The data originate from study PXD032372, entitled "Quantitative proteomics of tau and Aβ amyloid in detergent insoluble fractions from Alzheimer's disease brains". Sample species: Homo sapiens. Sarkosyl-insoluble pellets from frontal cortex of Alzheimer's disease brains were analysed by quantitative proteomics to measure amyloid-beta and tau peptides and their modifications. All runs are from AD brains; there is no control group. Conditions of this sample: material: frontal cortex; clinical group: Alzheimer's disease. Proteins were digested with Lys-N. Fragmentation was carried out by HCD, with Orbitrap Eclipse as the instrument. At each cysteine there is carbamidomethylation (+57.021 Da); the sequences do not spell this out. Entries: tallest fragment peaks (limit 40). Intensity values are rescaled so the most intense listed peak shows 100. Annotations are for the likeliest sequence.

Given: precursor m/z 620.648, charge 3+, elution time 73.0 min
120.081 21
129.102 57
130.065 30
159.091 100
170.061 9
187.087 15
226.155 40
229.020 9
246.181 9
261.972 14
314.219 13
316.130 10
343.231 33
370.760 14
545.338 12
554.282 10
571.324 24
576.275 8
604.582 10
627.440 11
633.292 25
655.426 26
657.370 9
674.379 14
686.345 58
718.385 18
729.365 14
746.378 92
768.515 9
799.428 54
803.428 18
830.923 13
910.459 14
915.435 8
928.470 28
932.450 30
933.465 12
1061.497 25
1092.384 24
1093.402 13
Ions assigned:
246.181,y2
343.231,y3
571.324,y5
686.345,y6
799.428,y7
928.470,y8
576.275,b5
633.292,b6
746.378,b7
932.450,b8
1061.497,b9
910.459,y8-H2O
729.365,b7-NH3
915.435,b8-NH3
718.385,a7
226.155,internal-PK
316.130,internal-WE
120.081,imm F
159.091,imm W
Proposed sequence: KGFNEGLWEIDNNPKV - very strong
Chemical formula: C84H126N22O26
Calculated mass: 1858.9214 Da
Matched intensity: 64%
Cleavages seen: 9 of 15
Protein: PC4 and SFRS1-interacting protein (PSIP1, O75475)
Position in protein: 75-90
Taxon: Homo sapiens
Observed mass: 1858.922 Da